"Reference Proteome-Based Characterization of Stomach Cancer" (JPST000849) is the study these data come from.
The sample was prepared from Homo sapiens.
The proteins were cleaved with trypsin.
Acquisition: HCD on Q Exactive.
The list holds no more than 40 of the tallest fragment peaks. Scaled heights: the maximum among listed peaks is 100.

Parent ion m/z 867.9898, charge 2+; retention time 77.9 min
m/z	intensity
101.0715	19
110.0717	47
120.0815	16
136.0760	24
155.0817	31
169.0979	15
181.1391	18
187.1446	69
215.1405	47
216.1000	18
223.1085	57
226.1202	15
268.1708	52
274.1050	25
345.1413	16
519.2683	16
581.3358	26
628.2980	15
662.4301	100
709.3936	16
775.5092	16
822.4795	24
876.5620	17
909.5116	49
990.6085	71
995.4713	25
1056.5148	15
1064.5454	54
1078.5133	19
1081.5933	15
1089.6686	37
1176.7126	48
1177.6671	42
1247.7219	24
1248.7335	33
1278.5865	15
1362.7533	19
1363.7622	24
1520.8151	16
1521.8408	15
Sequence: TLSADASVNTLPVVVSR[Label:13C(6)], 0.99
Theoretical neutral mass: 1733.9619 Da; Share of listed intensity explained: 56%; Bonds covered: 11 of 16; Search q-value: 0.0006; Protein: La-related protein 4B (LARP4B, Q92615); Protein's organism: Homo sapiens; Measured neutral mass: 1733.965 Da; Order taken from the database: T1-L2, S3-A4, P12-V15
Fragment annotation:
101.0715	19	none
110.0717	47	none
120.0815	16	none
136.0760	24	none
155.0817	31	none
169.0979	15	none
181.1391	18	y_1
187.1446	69	a_2
215.1405	47	b_2
216.1000	18	int(NT)
223.1085	57	none
226.1202	15	none
268.1708	52	y_2
274.1050	25	int(SAD)
345.1413	16	int(SADA)
519.2683	16	none
581.3358	26	none
628.2980	15	b_7-H2O
662.4301	100	y_6
709.3936	16	none
775.5092	16	y_7
822.4795	24	none
876.5620	17	y_8
909.5116	49	none
990.6085	71	y_9
995.4713	25	none
1056.5148	15	b_11-NH3
1064.5454	54	none
1078.5133	19	none
1081.5933	15	none
1089.6686	37	y_10
1176.7126	48	y_11
1177.6671	42	none
1247.7219	24	y_12
1248.7335	33	y_12+i
1278.5865	15	none
1362.7533	19	y_13
1363.7622	24	y_13+i
1520.8151	16	y_15
1521.8408	15	none